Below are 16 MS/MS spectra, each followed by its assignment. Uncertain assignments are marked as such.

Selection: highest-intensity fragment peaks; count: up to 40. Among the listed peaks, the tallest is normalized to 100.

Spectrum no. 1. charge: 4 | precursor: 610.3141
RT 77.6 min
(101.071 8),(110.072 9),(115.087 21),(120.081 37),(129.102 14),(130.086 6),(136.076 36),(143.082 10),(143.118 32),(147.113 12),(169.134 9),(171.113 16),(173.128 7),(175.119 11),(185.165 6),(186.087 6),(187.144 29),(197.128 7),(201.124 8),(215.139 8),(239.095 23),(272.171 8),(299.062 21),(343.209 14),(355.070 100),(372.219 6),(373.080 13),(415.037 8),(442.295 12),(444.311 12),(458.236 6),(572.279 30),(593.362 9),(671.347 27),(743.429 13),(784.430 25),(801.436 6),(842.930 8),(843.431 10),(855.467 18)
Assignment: GLVTTLHEGDDFGQLALVNDAPR, 0.90
Assigned peaks:
(101.071 8) immonium Q,(110.072 9) immonium H,(115.087 21) none,(120.081 37) immonium F,(129.102 14) none,(130.086 6) none,(136.076 36) none,(143.082 10) none,(143.118 32) a2,(147.113 12) none,(169.134 9) none,(171.113 16) b2,(173.128 7) none,(175.119 11) y1,(185.165 6) none,(186.087 6) none,(187.144 29) none,(197.128 7) none,(201.124 8) none,(215.139 8) none,(239.095 23) none,(272.171 8) y2,(299.062 21) none,(343.209 14) y3,(355.070 100) none,(372.219 6) none,(373.080 13) none,(415.037 8) none,(442.295 12) none,(444.311 12) none,(458.236 6) y4,(572.279 30) y5,(593.362 9) none,(671.347 27) y6,(743.429 13) none,(784.430 25) y7,(801.436 6) none,(842.930 8) none,(843.431 10) none,(855.467 18) y8

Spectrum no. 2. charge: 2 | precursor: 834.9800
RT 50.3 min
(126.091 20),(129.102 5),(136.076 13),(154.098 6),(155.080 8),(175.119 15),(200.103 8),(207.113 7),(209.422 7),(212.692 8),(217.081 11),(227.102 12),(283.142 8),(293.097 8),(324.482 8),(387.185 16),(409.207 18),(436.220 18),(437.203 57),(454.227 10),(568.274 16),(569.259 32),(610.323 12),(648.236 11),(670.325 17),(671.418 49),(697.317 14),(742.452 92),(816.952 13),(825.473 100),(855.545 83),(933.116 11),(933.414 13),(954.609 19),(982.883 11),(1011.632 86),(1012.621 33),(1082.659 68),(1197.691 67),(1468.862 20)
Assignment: (+43.01)-QATKDAGVIAGLNVLR, 0.85; or QATK(+43.01)DAGVIAGLNVLR, 0.05
Too few site-determining ions to place the modification firmly.
Assigned peaks (first sequence):
(126.091 20) none,(129.102 5) none,(136.076 13) none,(154.098 6) none,(155.080 8) none,(175.119 15) y1,(200.103 8) none,(207.113 7) none,(209.422 7) none,(212.692 8) none,(217.081 11) none,(227.102 12) none,(283.142 8) none,(293.097 8) none,(324.482 8) none,(387.185 16) none,(409.207 18) none,(436.220 18) none,(437.203 57) none,(454.227 10) none,(568.274 16) none,(569.259 32) b5-H2O,(610.323 12) none,(648.236 11) none,(670.325 17) none,(671.418 49) y6,(697.317 14) b7-H2O,(742.452 92) y7,(816.952 13) none,(825.473 100) none,(855.545 83) y8,(933.116 11) none,(933.414 13) none,(954.609 19) y9,(982.883 11) none,(1011.632 86) y10,(1012.621 33) none,(1082.659 68) y11,(1197.691 67) y12,(1468.862 20) none

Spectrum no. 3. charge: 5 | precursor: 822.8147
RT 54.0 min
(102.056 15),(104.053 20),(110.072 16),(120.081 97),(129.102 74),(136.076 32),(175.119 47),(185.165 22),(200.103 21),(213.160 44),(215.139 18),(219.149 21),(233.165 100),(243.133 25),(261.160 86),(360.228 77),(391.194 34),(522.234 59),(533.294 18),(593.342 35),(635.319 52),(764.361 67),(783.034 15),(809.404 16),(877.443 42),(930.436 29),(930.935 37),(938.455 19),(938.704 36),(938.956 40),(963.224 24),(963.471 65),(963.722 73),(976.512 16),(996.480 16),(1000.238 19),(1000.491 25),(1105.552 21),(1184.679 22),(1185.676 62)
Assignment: IFVGGIKEDTEEHHLRDYFEQYGKIEVIEIMTDR, 0.90
Assigned peaks:
(102.056 15) immonium E,(104.053 20) immonium M,(110.072 16) immonium H,(120.081 97) immonium F,(129.102 74) none,(136.076 32) immonium Y,(175.119 47) y1,(185.165 22) internal VI-CO,(200.103 21) none,(213.160 44) internal VI,(215.139 18) internal IE-CO,(219.149 21) none,(233.165 100) a2,(243.133 25) internal IE,(261.160 86) b2,(360.228 77) b3,(391.194 34) y3,(522.234 59) y4,(533.294 18) none,(593.342 35) none,(635.319 52) y5,(764.361 67) y6,(783.034 15) none,(809.404 16) none,(877.443 42) y7,(930.436 29) none,(930.935 37) none,(938.455 19) none,(938.704 36) none,(938.956 40) none,(963.224 24) none,(963.471 65) none,(963.722 73) none,(976.512 16) y8,(996.480 16) none,(1000.238 19) none,(1000.491 25) none,(1105.552 21) y9,(1184.679 22) none,(1185.676 62) none

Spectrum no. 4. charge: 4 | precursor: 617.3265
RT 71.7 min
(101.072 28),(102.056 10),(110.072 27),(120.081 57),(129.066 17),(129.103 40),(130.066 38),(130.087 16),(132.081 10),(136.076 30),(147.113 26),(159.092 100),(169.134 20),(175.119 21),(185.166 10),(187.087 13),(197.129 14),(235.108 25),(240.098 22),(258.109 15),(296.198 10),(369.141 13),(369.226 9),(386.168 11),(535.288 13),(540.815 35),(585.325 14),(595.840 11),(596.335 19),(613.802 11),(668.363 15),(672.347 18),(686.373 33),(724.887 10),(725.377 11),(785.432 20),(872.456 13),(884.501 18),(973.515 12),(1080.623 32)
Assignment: KLDVETWQQEQPVVLHTWTK with an M+1 precursor, 0.90
Assigned peaks:
(101.072 28) immonium Q,(102.056 10) immonium E,(110.072 27) immonium H,(120.081 57) none,(129.066 17) none,(129.103 40) y1-H2O,(130.066 38) none,(130.087 16) y1-NH3,(132.081 10) none,(136.076 30) none,(147.113 26) y1,(159.092 100) immonium W,(169.134 20) internal PV-CO,(175.119 21) none,(185.166 10) none,(187.087 13) none,(197.129 14) internal PV,(235.108 25) none,(240.098 22) internal QE-H2O,(258.109 15) internal QE,(296.198 10) internal PVV,(369.141 13) none,(369.226 9) none,(386.168 11) internal QQE,(535.288 13) y4,(540.815 35) y9(2+),(585.325 14) b5,(595.840 11) y10-H2O(2+),(596.335 19) y10-NH3(2+),(613.802 11) none,(668.363 15) b6-H2O,(672.347 18) y5,(686.373 33) b6,(724.887 10) y12-NH3(2+),(725.377 11) none,(785.432 20) y6,(872.456 13) b7,(884.501 18) y7,(973.515 12) none,(1080.623 32) y9

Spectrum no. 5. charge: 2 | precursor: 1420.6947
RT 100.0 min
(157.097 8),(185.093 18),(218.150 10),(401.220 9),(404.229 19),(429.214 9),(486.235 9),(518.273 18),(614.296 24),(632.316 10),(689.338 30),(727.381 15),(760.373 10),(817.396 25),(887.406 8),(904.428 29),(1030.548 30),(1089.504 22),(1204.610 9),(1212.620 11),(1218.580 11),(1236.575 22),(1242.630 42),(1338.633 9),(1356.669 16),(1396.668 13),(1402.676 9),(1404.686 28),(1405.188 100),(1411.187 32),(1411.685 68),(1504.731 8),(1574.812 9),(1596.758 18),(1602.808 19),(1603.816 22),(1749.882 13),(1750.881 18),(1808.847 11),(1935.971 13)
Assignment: (+42.01)-SGPFGQIFRPDNFVFGQSGAGNNWAK, 0.90
Assigned peaks:
(157.097 8) none,(185.093 18) none,(218.150 10) y2,(401.220 9) none,(404.229 19) y3,(429.214 9) none,(486.235 9) none,(518.273 18) y4,(614.296 24) none,(632.316 10) y5,(689.338 30) y6,(727.381 15) none,(760.373 10) y7,(817.396 25) y8,(887.406 8) y9-NH3,(904.428 29) y9,(1030.548 30) none,(1089.504 22) y11,(1204.610 9) none,(1212.620 11) none,(1218.580 11) none,(1236.575 22) y12,(1242.630 42) none,(1338.633 9) b25-H2O(2+),(1356.669 16) none,(1396.668 13) none,(1402.676 9) none,(1404.686 28) none,(1405.188 100) none,(1411.187 32) none,(1411.685 68) precursor-H2O(2+),(1504.731 8) none,(1574.812 9) none,(1596.758 18) y15,(1602.808 19) none,(1603.816 22) none,(1749.882 13) none,(1750.881 18) none,(1808.847 11) none,(1935.971 13) none

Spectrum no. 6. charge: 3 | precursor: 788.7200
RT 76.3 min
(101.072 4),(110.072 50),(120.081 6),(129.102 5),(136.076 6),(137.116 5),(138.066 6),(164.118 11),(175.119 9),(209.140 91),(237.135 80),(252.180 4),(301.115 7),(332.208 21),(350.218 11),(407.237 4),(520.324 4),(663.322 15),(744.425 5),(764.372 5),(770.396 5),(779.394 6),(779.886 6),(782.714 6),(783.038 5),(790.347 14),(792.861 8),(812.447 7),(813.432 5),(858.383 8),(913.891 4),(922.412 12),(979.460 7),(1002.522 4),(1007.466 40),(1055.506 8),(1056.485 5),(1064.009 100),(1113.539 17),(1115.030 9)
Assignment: HVIGLQM(+15.99)GSNRGASQAGMTGYGR, 0.35; or HVIGLQMGSNRGASQAGM(+15.99)TGYGR, 0.25
Too few site-determining ions to place the modification firmly.
Assigned peaks (first sequence):
(101.072 4) immonium Q,(110.072 50) immonium H,(120.081 6) none,(129.102 5) none,(136.076 6) immonium Y,(137.116 5) none,(138.066 6) none,(164.118 11) none,(175.119 9) y1,(209.140 91) a2,(237.135 80) b2,(252.180 4) none,(301.115 7) none,(332.208 21) b3-H2O,(350.218 11) b3,(407.237 4) b4,(520.324 4) b5,(663.322 15) none,(744.425 5) none,(764.372 5) none,(770.396 5) none,(779.394 6) none,(779.886 6) none,(782.714 6) precursor-H2O(3+),(783.038 5) precursor-NH3(3+),(790.347 14) none,(792.861 8) none,(812.447 7) none,(813.432 5) none,(858.383 8) none,(913.891 4) none,(922.412 12) y9-H2O,(979.460 7) y19(2+),(1002.522 4) none,(1007.466 40) none,(1055.506 8) y21-H2O(2+),(1056.485 5) none,(1064.009 100) none,(1113.539 17) none,(1115.030 9) none

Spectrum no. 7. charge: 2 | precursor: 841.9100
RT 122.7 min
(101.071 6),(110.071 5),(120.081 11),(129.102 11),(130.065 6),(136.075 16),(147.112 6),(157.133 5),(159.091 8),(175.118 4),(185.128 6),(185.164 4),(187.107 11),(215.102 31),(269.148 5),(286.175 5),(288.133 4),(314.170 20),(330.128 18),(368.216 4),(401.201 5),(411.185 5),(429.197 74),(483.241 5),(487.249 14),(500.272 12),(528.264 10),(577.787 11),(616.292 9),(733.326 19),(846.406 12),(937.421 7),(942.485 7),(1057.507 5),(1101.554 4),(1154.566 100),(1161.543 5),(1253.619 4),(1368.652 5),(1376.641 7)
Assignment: VDVDVPDVNIEGPDAK with an M+1 precursor, 0.90
Assigned peaks:
(101.071 6) none,(110.071 5) none,(120.081 11) none,(129.102 11) y1-H2O,(130.065 6) none,(136.075 16) none,(147.112 6) y1,(157.133 5) none,(159.091 8) none,(175.118 4) none,(185.128 6) none,(185.164 4) none,(187.107 11) a2,(215.102 31) b2,(269.148 5) none,(286.175 5) a3,(288.133 4) none,(314.170 20) b3,(330.128 18) internal DVD,(368.216 4) none,(401.201 5) a4,(411.185 5) b4-H2O,(429.197 74) b4,(483.241 5) none,(487.249 14) y5,(500.272 12) a5,(528.264 10) b5,(577.787 11) y11(2+),(616.292 9) y6,(733.326 19) none,(846.406 12) none,(937.421 7) none,(942.485 7) y9,(1057.507 5) y10,(1101.554 4) none,(1154.566 100) y11,(1161.543 5) none,(1253.619 4) none,(1368.652 5) y13,(1376.641 7) none

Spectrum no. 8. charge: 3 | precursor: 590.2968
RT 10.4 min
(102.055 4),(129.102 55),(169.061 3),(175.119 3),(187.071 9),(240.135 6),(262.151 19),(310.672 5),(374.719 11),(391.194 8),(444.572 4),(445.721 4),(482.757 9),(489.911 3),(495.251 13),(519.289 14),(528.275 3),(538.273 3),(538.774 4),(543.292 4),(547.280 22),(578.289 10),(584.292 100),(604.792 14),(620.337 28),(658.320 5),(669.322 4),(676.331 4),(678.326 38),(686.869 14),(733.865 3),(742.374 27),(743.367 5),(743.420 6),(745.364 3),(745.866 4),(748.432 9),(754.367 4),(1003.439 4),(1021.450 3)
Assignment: EGVKFDESEKTKESR, 0.99
Assigned peaks:
(102.055 4) a1,(129.102 55) none,(169.061 3) b2-H2O,(175.119 3) y1,(187.071 9) b2,(240.135 6) none,(262.151 19) y2,(310.672 5) y5(2+),(374.719 11) y6(2+),(391.194 8) y3,(444.572 4) none,(445.721 4) none,(482.757 9) y8(2+),(489.911 3) none,(495.251 13) y12(3+),(519.289 14) y4,(528.275 3) y13(3+),(538.273 3) y9-H2O(2+),(538.774 4) y9-H2O(2+) 13C,(543.292 4) b5-H2O,(547.280 22) y9(2+),(578.289 10) none,(584.292 100) precursor-H2O(3+),(604.792 14) y10(2+),(620.337 28) y5,(658.320 5) b6-H2O,(669.322 4) y11-H2O(2+),(676.331 4) b6,(678.326 38) y11(2+),(686.869 14) none,(733.865 3) y12-NH3(2+),(742.374 27) y12(2+),(743.367 5) none,(743.420 6) none,(745.364 3) b13-H2O(2+),(745.866 4) b13-H2O(2+) 13C,(748.432 9) y6,(754.367 4) b13(2+),(1003.439 4) b9-H2O,(1021.450 3) b9

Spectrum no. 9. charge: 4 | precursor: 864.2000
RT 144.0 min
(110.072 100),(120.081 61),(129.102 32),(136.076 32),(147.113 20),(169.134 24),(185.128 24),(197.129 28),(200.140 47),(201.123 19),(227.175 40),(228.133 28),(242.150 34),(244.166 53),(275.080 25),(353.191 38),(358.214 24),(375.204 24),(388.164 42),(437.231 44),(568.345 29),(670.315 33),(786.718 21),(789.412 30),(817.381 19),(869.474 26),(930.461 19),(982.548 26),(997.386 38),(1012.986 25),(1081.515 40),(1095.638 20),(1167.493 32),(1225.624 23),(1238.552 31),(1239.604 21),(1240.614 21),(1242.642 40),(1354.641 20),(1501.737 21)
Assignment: IWHHTFYNELRVAPEEHPTLLTEAPLNPK with an M+1 precursor, 0.75; or IWHHTFYN(+0.98)ELRVAPEEHPTLLTEAPLNPK, 0.15
The extra dalton could be deamidation or an isotope peak.
Assigned peaks (first sequence):
(110.072 100) immonium H,(120.081 61) immonium F,(129.102 32) y1-H2O,(136.076 32) immonium Y,(147.113 20) y1,(169.134 24) none,(185.128 24) none,(197.129 28) none,(200.140 47) none,(201.123 19) none,(227.175 40) none,(228.133 28) none,(242.150 34) none,(244.166 53) y2,(275.080 25) none,(353.191 38) none,(358.214 24) none,(375.204 24) none,(388.164 42) none,(437.231 44) b3,(568.345 29) y5,(670.315 33) none,(786.718 21) b19(3+),(789.412 30) none,(817.381 19) none,(869.474 26) y8,(930.461 19) none,(982.548 26) y9,(997.386 38) none,(1012.986 25) none,(1081.515 40) none,(1095.638 20) y10,(1167.493 32) none,(1225.624 23) none,(1238.552 31) none,(1239.604 21) none,(1240.614 21) none,(1242.642 40) none,(1354.641 20) none,(1501.737 21) none

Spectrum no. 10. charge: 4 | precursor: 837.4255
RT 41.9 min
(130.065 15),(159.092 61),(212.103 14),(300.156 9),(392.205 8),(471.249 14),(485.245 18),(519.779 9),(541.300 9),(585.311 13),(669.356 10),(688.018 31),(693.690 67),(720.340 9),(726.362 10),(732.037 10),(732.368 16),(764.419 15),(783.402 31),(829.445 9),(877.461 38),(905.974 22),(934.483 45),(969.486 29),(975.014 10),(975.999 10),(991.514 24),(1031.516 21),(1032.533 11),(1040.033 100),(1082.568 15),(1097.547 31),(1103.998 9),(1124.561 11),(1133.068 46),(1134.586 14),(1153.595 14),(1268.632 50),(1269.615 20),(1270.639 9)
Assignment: (+42.01)-KIDAAQNWLADPNGGPEGEEQIRGALAEARK, 0.90
Assigned peaks:
(130.065 15) none,(159.092 61) immonium W,(212.103 14) internal PN,(300.156 9) internal IDA,(392.205 8) b7(2+),(471.249 14) none,(485.245 18) b8(2+),(519.779 9) none,(541.300 9) b5,(585.311 13) y16(3+),(669.356 10) b6,(688.018 31) none,(693.690 67) y20(3+),(720.340 9) none,(726.362 10) none,(732.037 10) y21(3+),(732.368 16) y21(3+) 13C,(764.419 15) y14(2+),(783.402 31) b7,(829.445 9) none,(877.461 38) y16(2+),(905.974 22) y17(2+),(934.483 45) y18(2+),(969.486 29) b8,(975.014 10) none,(975.999 10) none,(991.514 24) y19(2+),(1031.516 21) y20-NH3(2+),(1032.533 11) none,(1040.033 100) y20(2+),(1082.568 15) b9,(1097.547 31) y21(2+),(1103.998 9) none,(1124.561 11) y22-NH3(2+),(1133.068 46) y22(2+),(1134.586 14) none,(1153.595 14) b10,(1268.632 50) b11,(1269.615 20) none,(1270.639 9) none

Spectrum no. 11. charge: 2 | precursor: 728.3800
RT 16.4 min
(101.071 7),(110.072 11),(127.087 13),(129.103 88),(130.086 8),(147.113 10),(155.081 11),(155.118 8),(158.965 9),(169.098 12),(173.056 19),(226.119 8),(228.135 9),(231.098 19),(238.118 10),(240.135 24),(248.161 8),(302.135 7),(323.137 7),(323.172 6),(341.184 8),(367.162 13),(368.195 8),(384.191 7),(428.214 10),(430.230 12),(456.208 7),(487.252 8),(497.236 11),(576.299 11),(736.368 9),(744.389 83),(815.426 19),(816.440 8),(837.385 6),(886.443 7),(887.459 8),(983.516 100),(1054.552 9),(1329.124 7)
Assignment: (+43.01)-KTEAPAAPAAQETK, 0.90
Assigned peaks:
(101.071 7) immonium Q,(110.072 11) none,(127.087 13) none,(129.103 88) y1-H2O,(130.086 8) y1-NH3,(147.113 10) y1,(155.081 11) none,(155.118 8) none,(158.965 9) none,(169.098 12) internal AP,(173.056 19) none,(226.119 8) none,(228.135 9) none,(231.098 19) internal TE,(238.118 10) none,(240.135 24) internal APA,(248.161 8) y2,(302.135 7) internal TEA,(323.137 7) none,(323.172 6) none,(341.184 8) none,(367.162 13) none,(368.195 8) internal PAAQ,(384.191 7) b3-H2O,(428.214 10) none,(430.230 12) none,(456.208 7) b4-NH3,(487.252 8) y4-H2O,(497.236 11) internal PAAQE,(576.299 11) y5,(736.368 9) none,(744.389 83) y7,(815.426 19) y8,(816.440 8) none,(837.385 6) none,(886.443 7) none,(887.459 8) none,(983.516 100) y10,(1054.552 9) y11,(1329.124 7) none

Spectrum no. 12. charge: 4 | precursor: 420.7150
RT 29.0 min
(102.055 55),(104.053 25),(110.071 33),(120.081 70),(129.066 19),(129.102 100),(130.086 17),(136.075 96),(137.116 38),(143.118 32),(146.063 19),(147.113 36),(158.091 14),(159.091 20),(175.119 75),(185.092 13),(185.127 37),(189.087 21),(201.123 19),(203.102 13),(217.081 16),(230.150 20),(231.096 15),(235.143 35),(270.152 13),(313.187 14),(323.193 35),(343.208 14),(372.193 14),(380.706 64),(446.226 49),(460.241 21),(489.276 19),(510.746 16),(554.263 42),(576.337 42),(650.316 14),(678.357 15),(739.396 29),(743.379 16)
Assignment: TKTEISEMN(+0.98)RNISR, 0.95; or TKTEISEMNRN(+0.98)ISR, 0.05
Too few site-determining ions to place the modification firmly.
Assigned peaks (first sequence):
(102.055 55) immonium E,(104.053 25) immonium M,(110.071 33) none,(120.081 70) none,(129.066 19) none,(129.102 100) none,(130.086 17) none,(136.075 96) none,(137.116 38) none,(143.118 32) none,(146.063 19) none,(147.113 36) none,(158.091 14) y1-NH3,(159.091 20) none,(175.119 75) y1,(185.092 13) none,(185.127 37) none,(189.087 21) none,(201.123 19) none,(203.102 13) none,(217.081 16) none,(230.150 20) b2,(231.096 15) none,(235.143 35) none,(270.152 13) none,(313.187 14) b3-H2O,(323.193 35) y5(2+),(343.208 14) none,(372.193 14) y6-NH3(2+),(380.706 64) y6(2+),(446.226 49) y7(2+),(460.241 21) b4,(489.276 19) y4,(510.746 16) y8(2+),(554.263 42) y9(2+),(576.337 42) none,(650.316 14) none,(678.357 15) none,(739.396 29) none,(743.379 16) y6-NH3

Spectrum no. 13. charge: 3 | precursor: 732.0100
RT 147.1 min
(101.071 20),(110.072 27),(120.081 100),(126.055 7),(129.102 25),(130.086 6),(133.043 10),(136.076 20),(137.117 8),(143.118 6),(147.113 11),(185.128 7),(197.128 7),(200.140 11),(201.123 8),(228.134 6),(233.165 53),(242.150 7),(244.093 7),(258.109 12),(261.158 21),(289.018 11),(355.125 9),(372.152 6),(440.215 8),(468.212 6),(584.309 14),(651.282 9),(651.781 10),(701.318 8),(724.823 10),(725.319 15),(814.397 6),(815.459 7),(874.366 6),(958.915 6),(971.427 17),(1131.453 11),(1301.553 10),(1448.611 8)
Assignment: FIQENIFGIC(+57.02)PHMTEDNK with an M+1 precursor, 0.85
Assigned peaks:
(101.071 20) immonium Q,(110.072 27) immonium H,(120.081 100) immonium F,(126.055 7) none,(129.102 25) y1-H2O,(130.086 6) y1-NH3,(133.043 10) immonium C(cam),(136.076 20) none,(137.117 8) none,(143.118 6) none,(147.113 11) y1,(185.128 7) none,(197.128 7) none,(200.140 11) internal NI-CO,(201.123 8) none,(228.134 6) internal NI,(233.165 53) a2,(242.150 7) internal IQ,(244.093 7) internal EN,(258.109 12) internal QE,(261.158 21) b2,(289.018 11) none,(355.125 9) none,(372.152 6) internal QEN,(440.215 8) none,(468.212 6) none,(584.309 14) none,(651.282 9) y11(2+),(651.781 10) y11(2+) 13C,(701.318 8) none,(724.823 10) y12(2+),(725.319 15) y12(2+) 13C,(814.397 6) none,(815.459 7) none,(874.366 6) y7,(958.915 6) none,(971.427 17) y8,(1131.453 11) y9,(1301.553 10) y11,(1448.611 8) y12

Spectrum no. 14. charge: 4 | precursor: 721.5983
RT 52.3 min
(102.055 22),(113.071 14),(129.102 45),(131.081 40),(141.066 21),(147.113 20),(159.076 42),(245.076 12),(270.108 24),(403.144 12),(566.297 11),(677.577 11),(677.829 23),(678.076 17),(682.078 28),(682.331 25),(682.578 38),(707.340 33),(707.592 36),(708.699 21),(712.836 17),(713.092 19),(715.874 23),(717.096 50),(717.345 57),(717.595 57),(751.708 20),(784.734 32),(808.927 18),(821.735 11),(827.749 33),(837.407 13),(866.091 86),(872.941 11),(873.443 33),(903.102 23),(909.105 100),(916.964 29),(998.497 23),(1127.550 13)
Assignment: GTEDEVEKYSESVKEAQEKLEQAEK, 0.99
Assigned peaks:
(102.055 22) immonium E,(113.071 14) none,(129.102 45) y1-H2O,(131.081 40) a2,(141.066 21) b2-H2O,(147.113 20) y1,(159.076 42) b2,(245.076 12) internal ED,(270.108 24) b3-H2O,(403.144 12) b4,(566.297 11) none,(677.577 11) none,(677.829 23) none,(678.076 17) none,(682.078 28) y23(4+),(682.331 25) y23(4+) 13C,(682.578 38) y23(4+) 13C2,(707.340 33) y24(4+),(707.592 36) y24(4+) 13C,(708.699 21) y18(3+),(712.836 17) none,(713.092 19) none,(715.874 23) y12(2+),(717.096 50) precursor-H2O(4+),(717.345 57) precursor-NH3(4+),(717.595 57) precursor-NH3(4+) 13C,(751.708 20) y19(3+),(784.734 32) y20(3+),(808.927 18) y14(2+),(821.735 11) none,(827.749 33) y21(3+),(837.407 13) none,(866.091 86) y22(3+),(872.941 11) none,(873.443 33) y15(2+),(903.102 23) none,(909.105 100) y23(3+),(916.964 29) y16(2+),(998.497 23) y17(2+),(1127.550 13) none

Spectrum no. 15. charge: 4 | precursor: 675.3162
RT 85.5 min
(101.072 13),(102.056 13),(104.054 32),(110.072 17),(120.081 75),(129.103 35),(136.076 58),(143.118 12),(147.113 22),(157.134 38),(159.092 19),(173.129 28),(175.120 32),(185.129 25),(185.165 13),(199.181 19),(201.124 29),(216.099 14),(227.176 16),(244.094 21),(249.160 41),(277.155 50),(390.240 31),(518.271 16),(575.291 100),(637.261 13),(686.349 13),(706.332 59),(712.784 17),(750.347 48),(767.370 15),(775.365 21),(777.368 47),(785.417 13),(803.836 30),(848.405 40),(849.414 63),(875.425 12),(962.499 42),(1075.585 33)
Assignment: NEMNC(+57.02)KEDQFQLSLLAAMGNTQR, 0.90
Assigned peaks:
(101.072 13) immonium Q,(102.056 13) immonium E,(104.054 32) immonium M,(110.072 17) none,(120.081 75) immonium F,(129.103 35) none,(136.076 58) none,(143.118 12) none,(147.113 22) none,(157.134 38) internal LA-CO,(159.092 19) none,(173.129 28) internal LS-CO,(175.120 32) y1,(185.129 25) internal LA,(185.165 13) none,(199.181 19) internal LL-CO,(201.124 29) internal LS,(216.099 14) a2,(227.176 16) internal LL,(244.094 21) b2,(249.160 41) none,(277.155 50) none,(390.240 31) none,(518.271 16) y4,(575.291 100) y5,(637.261 13) none,(686.349 13) none,(706.332 59) y6,(712.784 17) b11(2+),(750.347 48) none,(767.370 15) none,(775.365 21) none,(777.368 47) y7,(785.417 13) none,(803.836 30) b13-H2O(2+),(848.405 40) y8,(849.414 63) none,(875.425 12) none,(962.499 42) none,(1075.585 33) none

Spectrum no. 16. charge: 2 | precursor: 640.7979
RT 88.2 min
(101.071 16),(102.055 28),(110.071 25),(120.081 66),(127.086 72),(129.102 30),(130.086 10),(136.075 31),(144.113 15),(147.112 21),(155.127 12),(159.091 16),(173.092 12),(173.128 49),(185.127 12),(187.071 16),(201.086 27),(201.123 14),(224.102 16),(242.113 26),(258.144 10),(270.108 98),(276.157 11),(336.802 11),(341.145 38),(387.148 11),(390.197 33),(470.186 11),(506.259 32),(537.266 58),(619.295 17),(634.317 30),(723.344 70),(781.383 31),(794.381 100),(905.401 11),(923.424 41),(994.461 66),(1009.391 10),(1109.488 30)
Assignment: (+43.01)-KDAEAWFNEK, 0.99
Assigned peaks:
(101.071 16) none,(102.055 28) immonium E,(110.071 25) none,(120.081 66) immonium F,(127.086 72) none,(129.102 30) y1-H2O,(130.086 10) y1-NH3,(136.075 31) none,(144.113 15) a1,(147.112 21) y1,(155.127 12) none,(159.091 16) immonium W,(173.092 12) internal AE-CO,(173.128 49) none,(185.127 12) none,(187.071 16) internal DA,(201.086 27) internal AE,(201.123 14) none,(224.102 16) none,(242.113 26) none,(258.144 10) y2-H2O,(270.108 98) b2-NH3,(276.157 11) y2,(336.802 11) none,(341.145 38) b3-NH3,(387.148 11) internal DAEA,(390.197 33) y3,(470.186 11) b4-NH3,(506.259 32) none,(537.266 58) y4,(619.295 17) none,(634.317 30) none,(723.344 70) y5,(781.383 31) none,(794.381 100) y6,(905.401 11) none,(923.424 41) y7,(994.461 66) y8,(1009.391 10) none,(1109.488 30) y9

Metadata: The sample originates from Homo sapiens. The protease here was trypsin. Fragmentation used: HCD.